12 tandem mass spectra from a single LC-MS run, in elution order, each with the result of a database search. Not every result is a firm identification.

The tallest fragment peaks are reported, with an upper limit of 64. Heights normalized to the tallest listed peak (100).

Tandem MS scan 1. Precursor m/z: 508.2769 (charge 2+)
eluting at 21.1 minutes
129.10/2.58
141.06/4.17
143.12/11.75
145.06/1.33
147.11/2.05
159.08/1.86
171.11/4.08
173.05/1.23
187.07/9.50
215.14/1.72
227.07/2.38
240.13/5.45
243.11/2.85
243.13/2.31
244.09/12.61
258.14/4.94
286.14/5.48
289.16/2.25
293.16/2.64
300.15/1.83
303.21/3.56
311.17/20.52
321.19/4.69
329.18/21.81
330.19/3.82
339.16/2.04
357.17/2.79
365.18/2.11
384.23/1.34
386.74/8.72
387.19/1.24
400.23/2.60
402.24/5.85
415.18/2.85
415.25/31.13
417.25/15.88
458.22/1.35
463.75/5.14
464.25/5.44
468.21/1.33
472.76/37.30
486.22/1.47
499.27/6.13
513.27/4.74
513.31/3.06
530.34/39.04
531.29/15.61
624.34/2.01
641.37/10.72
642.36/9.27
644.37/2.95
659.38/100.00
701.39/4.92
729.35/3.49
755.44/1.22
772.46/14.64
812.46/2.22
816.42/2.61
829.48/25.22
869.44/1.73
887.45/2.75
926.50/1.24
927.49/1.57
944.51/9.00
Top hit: AN[Deamidated]GIELNRK
Reliability: 99%
Other possibilities: none
Calculated mass: 1014.5458 Da
Peak annotations:
129.10: y1-H2O
143.12: GI-CO internal
145.06: N[Deamidated]G-CO internal
147.11: y1
159.08: a2
171.11: GI internal
173.05: N[Deamidated]G internal
187.07: b2
215.14: IE-CO internal
227.07: b3-NH3
243.13: IE internal
244.09: b3
286.14: N[Deamidated]GI internal
300.15: GIE internal
303.21: y2
321.19: y5-H2O^2
329.18: a4
330.19: y5^2
339.16: b4-H2O
357.17: b4
384.23: LNR internal
386.74: y6^2
400.23: y3-NH3
415.18: N[Deamidated]GIE internal
415.25: y7^2
417.25: y3
458.22: a5
463.75: y8-H2O^2
464.25: y8-NH3^2
468.21: b5-H2O
472.76: y8^2
486.22: b5
499.27: parent-H2O^2
513.27: ELNR internal
513.31: y4-NH3
530.34: y4
641.37: y5-H2O
642.36: y5-NH3
659.38: y5
755.44: y6-NH3
772.46: y6
812.46: y7-NH3
829.48: y7
869.44: b8
926.50: y8-H2O
927.49: y8-NH3
944.51: y8

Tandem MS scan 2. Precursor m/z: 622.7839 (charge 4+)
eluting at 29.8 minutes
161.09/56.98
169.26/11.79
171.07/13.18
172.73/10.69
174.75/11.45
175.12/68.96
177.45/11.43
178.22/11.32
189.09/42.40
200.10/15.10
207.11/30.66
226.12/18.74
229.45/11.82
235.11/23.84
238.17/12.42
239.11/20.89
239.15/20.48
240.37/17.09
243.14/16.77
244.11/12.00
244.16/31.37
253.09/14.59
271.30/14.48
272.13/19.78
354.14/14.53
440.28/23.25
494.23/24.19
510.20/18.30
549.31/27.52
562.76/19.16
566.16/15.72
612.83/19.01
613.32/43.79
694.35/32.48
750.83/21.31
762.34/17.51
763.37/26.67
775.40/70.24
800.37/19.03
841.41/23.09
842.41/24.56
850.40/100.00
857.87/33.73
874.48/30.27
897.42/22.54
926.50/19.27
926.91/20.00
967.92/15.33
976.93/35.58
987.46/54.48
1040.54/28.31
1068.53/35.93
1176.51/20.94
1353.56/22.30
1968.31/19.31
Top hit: TSSFLTHDVFN[Deamidated]NHHSESQLMR
Reliability: 55%
Other possibilities: TSSFLTHDVFNN[Deamidated]HHSESQLMR [40%]
Peak annotations (best match):
161.09: a2
171.07: b2-H2O
175.12: y1
189.09: b2
354.14: THD internal
494.23: y8^2
562.76: y9^2
750.83: y12^2
763.37: y6
800.37: y13^2
850.40: y7
857.87: y14^2
967.92: y16-H2O^2
976.93: y16^2
987.46: y8

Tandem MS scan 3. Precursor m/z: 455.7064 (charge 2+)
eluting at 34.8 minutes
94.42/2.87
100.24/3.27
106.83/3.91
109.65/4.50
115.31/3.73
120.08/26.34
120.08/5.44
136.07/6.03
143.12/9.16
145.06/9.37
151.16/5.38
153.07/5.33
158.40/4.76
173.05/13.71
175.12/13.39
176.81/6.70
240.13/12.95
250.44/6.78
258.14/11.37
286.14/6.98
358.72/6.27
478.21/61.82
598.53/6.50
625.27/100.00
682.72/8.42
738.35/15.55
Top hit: DGLFC[Carbamidomethyl]E[Methyl]R
Reliability: 90%
Other possibilities: none
Calculated mass: 909.4015 Da
Peak annotations:
120.08: imm. F
145.06: a2
173.05: b2
175.12: y1
258.14: a3
286.14: b3
478.21: y3
625.27: y4
738.35: y5

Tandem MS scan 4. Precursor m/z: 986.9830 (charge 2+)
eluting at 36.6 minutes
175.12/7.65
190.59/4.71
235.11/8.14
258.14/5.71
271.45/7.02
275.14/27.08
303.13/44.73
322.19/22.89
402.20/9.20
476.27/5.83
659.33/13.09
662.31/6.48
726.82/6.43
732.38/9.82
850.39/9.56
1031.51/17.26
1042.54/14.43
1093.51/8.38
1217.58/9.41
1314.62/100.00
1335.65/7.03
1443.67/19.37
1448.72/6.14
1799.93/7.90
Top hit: [Delta:H(2)C(2)]-FEVKEPGEGSTAYTYIR
Reliability: 35%
Other possibilities: none
Peak annotations:
175.12: y1
235.11: AY internal
258.14: KE internal
275.14: a2
303.13: b2
402.20: b3
659.33: b5
1031.51: y9
1217.58: y11
1314.62: y12
1443.67: y13

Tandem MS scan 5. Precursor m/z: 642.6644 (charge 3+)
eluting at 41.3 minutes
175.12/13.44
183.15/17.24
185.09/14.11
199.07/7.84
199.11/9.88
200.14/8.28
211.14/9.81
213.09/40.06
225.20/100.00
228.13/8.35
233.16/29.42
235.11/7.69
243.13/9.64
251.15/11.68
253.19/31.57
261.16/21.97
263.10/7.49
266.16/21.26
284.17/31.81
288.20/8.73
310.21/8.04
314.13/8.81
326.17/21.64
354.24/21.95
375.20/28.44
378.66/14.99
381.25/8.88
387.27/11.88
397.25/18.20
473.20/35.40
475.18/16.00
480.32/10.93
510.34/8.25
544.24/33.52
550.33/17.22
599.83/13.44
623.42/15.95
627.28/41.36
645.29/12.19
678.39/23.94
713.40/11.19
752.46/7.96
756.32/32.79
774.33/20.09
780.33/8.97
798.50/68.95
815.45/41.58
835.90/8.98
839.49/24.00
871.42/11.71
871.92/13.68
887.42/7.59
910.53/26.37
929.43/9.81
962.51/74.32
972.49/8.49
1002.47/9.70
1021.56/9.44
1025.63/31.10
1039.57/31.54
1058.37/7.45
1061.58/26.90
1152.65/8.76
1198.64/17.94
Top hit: [Delta:H(2)C(2)]-LADM[Oxidation]ATEIEASELLLHK
Reliability: 90%
Other possibilities: none
Calculated mass: 1924.9816 Da
Peak annotations:
183.15: a2
211.14: b2
266.16: y2-H2O
284.17: y2
326.17: b3
397.25: y3
473.20: b4
510.34: y4
544.24: b5
623.42: y5
627.28: b6-H2O
645.29: b6
752.46: y6
756.32: b7-H2O
774.33: b7
839.49: y7
887.42: b8
910.53: y8
1021.56: y9-H2O
1039.57: y9
1152.65: y10

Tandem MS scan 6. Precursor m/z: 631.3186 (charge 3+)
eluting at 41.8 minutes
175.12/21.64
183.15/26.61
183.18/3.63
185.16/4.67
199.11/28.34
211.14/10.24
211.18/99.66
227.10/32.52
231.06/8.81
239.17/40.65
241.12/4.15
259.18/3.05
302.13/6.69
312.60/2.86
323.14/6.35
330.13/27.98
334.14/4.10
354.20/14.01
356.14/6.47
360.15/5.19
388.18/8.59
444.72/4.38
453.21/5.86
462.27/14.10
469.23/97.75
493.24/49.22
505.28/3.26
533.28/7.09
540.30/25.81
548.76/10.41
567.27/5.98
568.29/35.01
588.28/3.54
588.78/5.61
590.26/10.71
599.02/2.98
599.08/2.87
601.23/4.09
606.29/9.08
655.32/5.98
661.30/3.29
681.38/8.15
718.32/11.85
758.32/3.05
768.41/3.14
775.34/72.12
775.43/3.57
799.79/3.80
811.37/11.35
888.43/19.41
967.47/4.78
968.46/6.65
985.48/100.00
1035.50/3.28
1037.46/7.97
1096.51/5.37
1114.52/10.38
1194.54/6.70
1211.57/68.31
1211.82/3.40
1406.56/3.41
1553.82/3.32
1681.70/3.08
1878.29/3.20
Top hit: [Delta:H(2)C(2)]-LVDDVIPEPLGGAHYDR
Reliability: 90%
Other possibilities: none
Calculated mass: 1890.9476 Da
Peak annotations:
175.12: y1
183.15: IP-CO internal
199.11: PE-CO internal
211.14: IP internal
211.18: a2
227.10: PE internal
231.06: DD internal
239.17: b2
323.14: GGAH internal
330.13: VDD internal
354.20: b3
388.18: y7^2
444.72: y8^2
453.21: y3
469.23: b4
493.24: y9^2
533.28: PLGGAH internal
540.30: a5
548.76: y10-H2O^2
568.29: b5
590.26: y4
606.29: y11^2
661.30: y5
681.38: b6
718.32: y6
758.32: y7-NH3
775.34: y7
888.43: y8
967.47: y9-H2O
968.46: y9-NH3
985.48: y9
1096.51: y10-H2O
1114.52: y10
1194.54: y11-NH3
1211.57: y11

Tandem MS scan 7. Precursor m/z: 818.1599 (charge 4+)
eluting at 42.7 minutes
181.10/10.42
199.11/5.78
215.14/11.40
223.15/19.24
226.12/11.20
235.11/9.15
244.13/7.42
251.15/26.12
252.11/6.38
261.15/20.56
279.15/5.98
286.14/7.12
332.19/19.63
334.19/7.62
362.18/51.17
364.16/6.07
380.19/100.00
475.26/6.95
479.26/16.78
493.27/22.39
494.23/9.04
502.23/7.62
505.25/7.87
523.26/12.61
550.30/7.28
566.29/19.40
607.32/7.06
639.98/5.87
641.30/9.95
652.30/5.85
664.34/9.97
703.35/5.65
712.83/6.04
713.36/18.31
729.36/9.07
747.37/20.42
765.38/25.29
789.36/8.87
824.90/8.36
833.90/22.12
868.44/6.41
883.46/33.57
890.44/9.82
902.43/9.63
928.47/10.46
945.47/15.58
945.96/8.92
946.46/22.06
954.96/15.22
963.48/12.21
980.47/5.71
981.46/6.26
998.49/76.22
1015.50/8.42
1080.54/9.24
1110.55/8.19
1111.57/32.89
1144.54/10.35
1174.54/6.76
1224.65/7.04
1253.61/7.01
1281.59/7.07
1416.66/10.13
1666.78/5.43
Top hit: EIHLGGGTPTFFSAHNLEHLIN[Deamidated]GIFSFANK
Reliability: 99%
Other possibilities: none
Calculated mass: 3268.6305 Da
Peak annotations:
181.10: TP-H2O internal
199.11: TP internal
215.14: a2
223.15: IH-CO internal
235.11: FS internal
244.13: y2-NH3
251.15: IH internal
252.11: HN internal
261.15: y2
286.14: IN[Deamidated]G internal
332.19: y3
362.18: b3-H2O
380.19: b3
475.26: b4-H2O
479.26: y4
493.27: b4
494.23: HNLE internal
550.30: b5
566.29: y5
607.32: b6
664.34: b7
713.36: y6
747.37: b8-H2O
765.38: b8
824.90: b16-H2O^2
833.90: b16^2
883.46: y8
890.44: b17^2
945.47: b10-H2O
945.96: b18-H2O^2
954.96: b18^2
963.48: b10
980.47: y9-H2O
981.46: y9-NH3
998.49: y9
1080.54: y19^2
1110.55: b11
1111.57: y10
1224.65: y11
1666.78: b16

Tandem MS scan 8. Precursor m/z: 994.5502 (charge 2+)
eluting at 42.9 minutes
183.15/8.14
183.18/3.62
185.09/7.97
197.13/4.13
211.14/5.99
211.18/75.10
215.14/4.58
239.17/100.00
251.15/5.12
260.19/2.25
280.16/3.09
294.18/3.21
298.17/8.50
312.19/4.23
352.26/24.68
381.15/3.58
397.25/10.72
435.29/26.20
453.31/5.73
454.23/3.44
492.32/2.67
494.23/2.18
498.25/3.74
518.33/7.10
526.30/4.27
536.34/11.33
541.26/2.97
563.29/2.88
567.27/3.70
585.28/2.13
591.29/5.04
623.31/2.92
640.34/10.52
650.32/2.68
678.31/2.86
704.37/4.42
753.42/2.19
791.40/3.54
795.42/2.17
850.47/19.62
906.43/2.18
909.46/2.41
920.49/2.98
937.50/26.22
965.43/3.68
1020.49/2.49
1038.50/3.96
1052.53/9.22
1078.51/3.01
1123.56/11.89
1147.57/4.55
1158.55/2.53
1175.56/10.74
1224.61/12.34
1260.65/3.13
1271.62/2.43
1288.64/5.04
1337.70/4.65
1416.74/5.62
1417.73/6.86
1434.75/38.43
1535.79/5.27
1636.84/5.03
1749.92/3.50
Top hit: [Delta:H(2)C(2)]-IVLTTPLTADSPINEHLK
Reliability: 85%
Other possibilities: none
Calculated mass: 1987.0990 Da
Peak annotations:
183.15: PL-CO internal
185.09: SP internal
197.13: LT-H2O internal
211.14: PL internal
211.18: a2
215.14: LT internal
239.17: b2
251.15: HL internal
260.19: y2
280.16: SPI-H2O internal
294.18: TPL-H2O internal
298.17: SPI internal
312.19: TPL internal
352.26: b3
381.15: NEH internal
397.25: y3
435.29: b4-H2O
453.31: b4
454.23: PINE internal
494.23: INEH internal
498.25: PLTAD internal
526.30: y4
536.34: b5-H2O
585.28: PLTADS internal
591.29: PINEH internal
623.31: y5-NH3
640.34: y5
704.37: PINEHL internal
753.42: y6
850.47: y7
920.49: y8-NH3
937.50: y8
1052.53: y9
1123.56: y10
1224.61: y11
1337.70: y12
1416.74: y13-H2O
1417.73: y13-NH3
1434.75: y13
1535.79: y14
1636.84: y15
1749.92: y16

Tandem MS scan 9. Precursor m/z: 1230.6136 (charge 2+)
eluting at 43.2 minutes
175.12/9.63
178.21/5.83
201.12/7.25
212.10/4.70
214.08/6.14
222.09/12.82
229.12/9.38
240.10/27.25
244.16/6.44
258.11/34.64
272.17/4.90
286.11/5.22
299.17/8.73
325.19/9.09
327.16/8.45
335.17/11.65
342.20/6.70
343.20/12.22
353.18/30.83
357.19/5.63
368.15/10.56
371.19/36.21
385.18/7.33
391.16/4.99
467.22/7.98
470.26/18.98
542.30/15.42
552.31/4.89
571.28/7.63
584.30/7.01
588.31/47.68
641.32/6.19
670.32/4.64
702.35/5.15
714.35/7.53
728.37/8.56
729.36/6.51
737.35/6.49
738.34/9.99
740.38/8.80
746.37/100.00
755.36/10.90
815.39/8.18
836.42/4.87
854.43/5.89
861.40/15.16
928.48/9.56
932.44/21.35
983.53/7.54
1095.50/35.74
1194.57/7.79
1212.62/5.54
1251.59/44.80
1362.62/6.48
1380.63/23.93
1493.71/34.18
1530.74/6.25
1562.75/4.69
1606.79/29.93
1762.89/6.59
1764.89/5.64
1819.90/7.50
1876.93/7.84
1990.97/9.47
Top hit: [Acetyl]-NTLVNGGGVILEGVYADGTPNTTR
Reliability: 85%
Other possibilities: none
Calculated mass: 2459.2292 Da
Peak annotations:
175.12: y1
212.10: PN internal
240.10: b2-H2O
258.11: b2
286.11: NGGG internal
343.20: a3
353.18: b3-H2O
371.19: b3
470.26: b4
571.28: y5-NH3
584.30: b5
588.31: y5
641.32: b6
728.37: y7-H2O
737.35: b8-H2O
738.34: b8-NH3
746.37: y7
755.36: b8
836.42: b9-H2O
854.43: b9
861.40: y8
932.44: y9
1095.50: y10
1194.57: y11
1251.59: y12
1362.62: y13-H2O
1380.63: y13
1493.71: y14
1606.79: y15
1762.89: y17
1819.90: y18
1876.93: y19
1990.97: y20

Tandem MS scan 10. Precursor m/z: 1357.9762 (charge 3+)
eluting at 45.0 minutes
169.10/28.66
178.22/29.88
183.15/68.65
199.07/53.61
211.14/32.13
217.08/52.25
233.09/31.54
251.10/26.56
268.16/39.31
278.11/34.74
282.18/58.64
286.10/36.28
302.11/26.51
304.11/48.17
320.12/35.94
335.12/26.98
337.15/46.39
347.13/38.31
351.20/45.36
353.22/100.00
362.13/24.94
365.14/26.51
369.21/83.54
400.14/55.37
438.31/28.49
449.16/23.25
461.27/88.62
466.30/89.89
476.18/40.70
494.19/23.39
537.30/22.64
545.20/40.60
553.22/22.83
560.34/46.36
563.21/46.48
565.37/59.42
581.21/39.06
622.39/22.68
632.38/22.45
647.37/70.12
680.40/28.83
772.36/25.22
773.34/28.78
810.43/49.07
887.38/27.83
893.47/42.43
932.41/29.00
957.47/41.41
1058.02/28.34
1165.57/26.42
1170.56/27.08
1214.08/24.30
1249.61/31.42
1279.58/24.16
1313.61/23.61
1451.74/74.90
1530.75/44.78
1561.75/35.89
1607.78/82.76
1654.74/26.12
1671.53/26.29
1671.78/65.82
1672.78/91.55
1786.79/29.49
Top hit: GGYSESPLGTPALALVDTYTKYDPFNNNQM[Oxidation]YSVNSIK via the M+1 peak
Reliability: 90%
Other possibilities: none
Calculated mass: 4069.9255 Da
Peak annotations:
268.16: PLG internal
278.11: b3
282.18: PAL internal
286.10: SES-H2O internal
304.11: SES internal
337.15: a4
347.13: b4-H2O
353.22: PALA internal
365.14: b4
369.21: PLGT internal
461.27: y4
466.30: PALAL internal
476.18: b5-H2O
494.19: b5
537.30: PLGTPA internal
560.34: y5
563.21: b6-H2O
565.37: PALALV internal
581.21: b6
647.37: y6
773.34: b8-H2O
810.43: y7
893.47: y8-CH4SO
957.47: y8
1249.61: y11-CH4SO
1279.58: y21^2
1313.61: y11
1561.75: y27^2
1607.78: y14-CH4SO
1654.74: y14-NH3
1671.78: y14
1672.78: y14 13C
1786.79: y15

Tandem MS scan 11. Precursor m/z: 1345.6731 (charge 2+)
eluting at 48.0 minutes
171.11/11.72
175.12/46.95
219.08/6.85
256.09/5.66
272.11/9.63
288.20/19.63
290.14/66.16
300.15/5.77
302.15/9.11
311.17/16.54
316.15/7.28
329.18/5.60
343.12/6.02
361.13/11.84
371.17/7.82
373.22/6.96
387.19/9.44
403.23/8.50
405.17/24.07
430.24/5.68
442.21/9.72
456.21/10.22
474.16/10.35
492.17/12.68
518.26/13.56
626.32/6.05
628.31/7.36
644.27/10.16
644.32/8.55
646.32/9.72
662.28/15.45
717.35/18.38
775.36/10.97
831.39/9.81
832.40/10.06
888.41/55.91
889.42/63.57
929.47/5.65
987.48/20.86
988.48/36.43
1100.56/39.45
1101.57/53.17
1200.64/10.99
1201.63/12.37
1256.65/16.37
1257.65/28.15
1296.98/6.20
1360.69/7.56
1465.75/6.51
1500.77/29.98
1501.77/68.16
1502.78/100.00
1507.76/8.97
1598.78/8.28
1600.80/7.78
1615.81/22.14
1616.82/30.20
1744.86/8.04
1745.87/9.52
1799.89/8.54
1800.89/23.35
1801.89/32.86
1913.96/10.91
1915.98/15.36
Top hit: AVMSASDILGQN[Deamidated]PFGVIVGNAQLDDR via the M+2 peak
Reliability: 45%
Other possibilities: AVMSASDILGQNPFGVIVGNAQLDDR via the M+3 peak [40%]
Peak annotations (best match):
171.11: b2
175.12: y1
219.08: MS internal
290.14: y2
302.15: b3
316.15: SDI internal
361.13: SASD internal
371.17: b4-H2O
387.19: ASDI internal
405.17: y3
442.21: b5-H2O
518.26: y4
628.31: y5-H2O
644.27: b7-H2O
646.32: y5
662.28: b7
717.35: y6
775.36: b8
831.39: y7
832.40: y7 13C
888.41: y8
889.42: y8 13C
987.48: y9
988.48: y9 13C
1100.56: y10
1101.57: y10 13C
1256.65: y12
1257.65: y12 13C
1500.77: y14
1501.77: y14 13C
1502.78: y14 13C2
1598.78: y15-NH3
1615.81: y15
1616.82: y15 13C
1800.89: b18
1801.89: b18 13C
1913.96: y18

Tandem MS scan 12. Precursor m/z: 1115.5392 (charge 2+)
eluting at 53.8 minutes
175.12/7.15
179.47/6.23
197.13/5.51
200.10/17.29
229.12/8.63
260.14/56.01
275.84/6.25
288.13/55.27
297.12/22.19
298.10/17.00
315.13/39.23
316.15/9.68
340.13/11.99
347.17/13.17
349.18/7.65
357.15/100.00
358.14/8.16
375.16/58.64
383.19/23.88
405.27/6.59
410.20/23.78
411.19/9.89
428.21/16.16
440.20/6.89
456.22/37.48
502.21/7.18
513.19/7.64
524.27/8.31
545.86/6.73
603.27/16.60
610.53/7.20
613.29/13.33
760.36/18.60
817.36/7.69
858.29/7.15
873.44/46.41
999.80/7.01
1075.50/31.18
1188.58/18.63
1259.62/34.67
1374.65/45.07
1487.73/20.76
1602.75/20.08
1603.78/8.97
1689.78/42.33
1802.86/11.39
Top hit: QADLISDIN[Deamidated]ALSDIFYTSSR
Reliability: 99%
Other possibilities: none
Calculated mass: 2229.0801 Da
Peak annotations:
175.12: y1
200.10: b2
229.12: DL internal
297.12: b3-H2O
298.10: b3-NH3
315.13: b3
316.15: ISD internal
349.18: y3
410.20: b4-H2O
411.19: b4-NH3
428.21: b4
524.27: b5-NH3
613.29: y5
760.36: y6
873.44: y7
1075.50: y9
1188.58: y10
1259.62: y11
1374.65: y12
1487.73: y13
1602.75: y14
1689.78: y15
1802.86: y16

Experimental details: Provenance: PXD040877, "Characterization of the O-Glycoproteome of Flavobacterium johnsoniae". Sample species: Flavobacterium johnsoniae UW101. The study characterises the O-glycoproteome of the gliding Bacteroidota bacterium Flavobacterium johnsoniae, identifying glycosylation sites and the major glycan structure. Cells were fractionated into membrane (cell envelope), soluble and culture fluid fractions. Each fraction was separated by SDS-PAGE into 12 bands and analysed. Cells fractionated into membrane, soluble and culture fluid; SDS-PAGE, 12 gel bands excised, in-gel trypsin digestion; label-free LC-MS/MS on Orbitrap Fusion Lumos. Recorded for this sample: strain: UW101; material: soluble fraction; extract: SDS-PAGE gel bands, trypsin digest. The protease used was trypsin. MS used: Orbitrap Fusion Lumos.